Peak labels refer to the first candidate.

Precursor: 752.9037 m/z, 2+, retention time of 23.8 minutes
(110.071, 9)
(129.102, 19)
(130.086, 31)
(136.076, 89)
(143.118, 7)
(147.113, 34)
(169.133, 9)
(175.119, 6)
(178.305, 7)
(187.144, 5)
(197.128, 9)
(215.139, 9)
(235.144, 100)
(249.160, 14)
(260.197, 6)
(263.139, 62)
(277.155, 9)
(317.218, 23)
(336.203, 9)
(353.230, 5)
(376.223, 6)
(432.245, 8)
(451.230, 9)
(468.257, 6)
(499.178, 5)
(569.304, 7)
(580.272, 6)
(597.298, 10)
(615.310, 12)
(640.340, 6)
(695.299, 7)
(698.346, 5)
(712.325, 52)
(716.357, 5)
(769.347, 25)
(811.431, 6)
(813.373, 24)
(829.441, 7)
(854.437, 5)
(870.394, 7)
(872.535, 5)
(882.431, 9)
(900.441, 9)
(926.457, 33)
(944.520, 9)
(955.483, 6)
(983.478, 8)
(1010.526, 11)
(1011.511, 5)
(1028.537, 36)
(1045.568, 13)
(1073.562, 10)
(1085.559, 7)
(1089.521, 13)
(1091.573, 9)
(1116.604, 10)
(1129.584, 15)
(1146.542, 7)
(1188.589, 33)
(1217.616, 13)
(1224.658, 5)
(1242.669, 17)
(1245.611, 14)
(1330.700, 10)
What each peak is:
* 147.113 = y1
* 260.197 = y2
* 317.218 = y3
* 432.245 = y4
* 1028.537 = y9
* 1129.584 = y10
* 1242.669 = y11
* 263.139 = b2
* 376.223 = b3
* 944.520 = b8
* 1073.562 = b9
* 1188.589 = b10
* 1245.611 = b11
* 129.102 = y1-18
* 130.086 = y1-17
* 1010.526 = y9-18
* 1011.511 = y9-17
* 1224.658 = y11-18
* 235.144 = a2
* 1045.568 = a9
* 1217.616 = a11
* 169.133 = internal PV-28
* 187.144 = internal LT-28
* 197.128 = internal PV
* 215.139 = internal LT
* 249.160 = internal YL-28
* 277.155 = internal YL
* 353.230 = internal PVR
* 468.257 = internal PVRD
* 597.298 = internal PVRDE
* 712.325 = internal PVRDEN[Deamidated]
* 136.076 = imm. Y
Putative IDs:
#1 VYLTPVRDEN[Deamidated]GIK (prob. 99%)
Modified residues: deamidation on N10 | Chemical formula: C67H109N17O22 | Monoisotopic mass: 1503.7933 Da | Precursor mass error: -0.3 ppm | Intensity explained: 70%

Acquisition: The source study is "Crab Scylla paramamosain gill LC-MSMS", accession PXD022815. The sample analysed here came from Scylla paramamosain. The sample was digested using trypsin. Acquisition: HCD on Orbitrap Fusion Lumos.